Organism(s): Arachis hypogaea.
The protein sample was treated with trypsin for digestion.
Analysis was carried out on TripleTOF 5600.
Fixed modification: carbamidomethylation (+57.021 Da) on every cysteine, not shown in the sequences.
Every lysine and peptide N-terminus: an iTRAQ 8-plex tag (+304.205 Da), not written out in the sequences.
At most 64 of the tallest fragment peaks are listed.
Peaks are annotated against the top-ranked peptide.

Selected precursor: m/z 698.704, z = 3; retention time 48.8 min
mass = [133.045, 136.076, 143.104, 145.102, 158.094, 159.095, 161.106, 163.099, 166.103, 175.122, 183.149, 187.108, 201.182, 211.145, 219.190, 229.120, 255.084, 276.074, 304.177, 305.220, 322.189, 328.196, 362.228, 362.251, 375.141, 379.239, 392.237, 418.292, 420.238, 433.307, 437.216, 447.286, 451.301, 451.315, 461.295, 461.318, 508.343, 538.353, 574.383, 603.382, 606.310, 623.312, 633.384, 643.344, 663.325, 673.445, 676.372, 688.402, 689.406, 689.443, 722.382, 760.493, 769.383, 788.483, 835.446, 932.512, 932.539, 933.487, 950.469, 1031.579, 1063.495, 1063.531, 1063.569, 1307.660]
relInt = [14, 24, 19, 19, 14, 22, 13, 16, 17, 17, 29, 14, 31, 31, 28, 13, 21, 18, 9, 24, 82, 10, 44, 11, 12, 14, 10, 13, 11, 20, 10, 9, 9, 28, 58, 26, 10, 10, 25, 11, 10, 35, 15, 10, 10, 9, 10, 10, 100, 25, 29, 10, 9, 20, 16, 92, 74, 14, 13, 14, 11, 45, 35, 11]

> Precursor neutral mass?
2093.090 Da. Working: subtract the proton mass 1.00728 from the m/z, then multiply by 3.

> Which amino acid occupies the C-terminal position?
Arginine, i.e. R.

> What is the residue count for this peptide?
A total of 16 residues.

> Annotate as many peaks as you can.
158.094 y1-NH3 | 175.122 y1 | 183.149 int. PL-CO | 187.108 int. VS | 211.145 int. PL | 304.177 y2-H2O | 322.189 y2 | 362.228 b1 | 433.307 a2 | 437.216 y3 | 461.295 b2 | 574.383 b3 | 623.312 y5 | 689.406 b4 | 722.382 y6 | 788.483 b5 | 835.446 y7 | 932.512 y8 | 1031.579 y9 | 1063.531 b7

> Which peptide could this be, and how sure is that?
GVLDVCDVPLVSVDFR (0.99)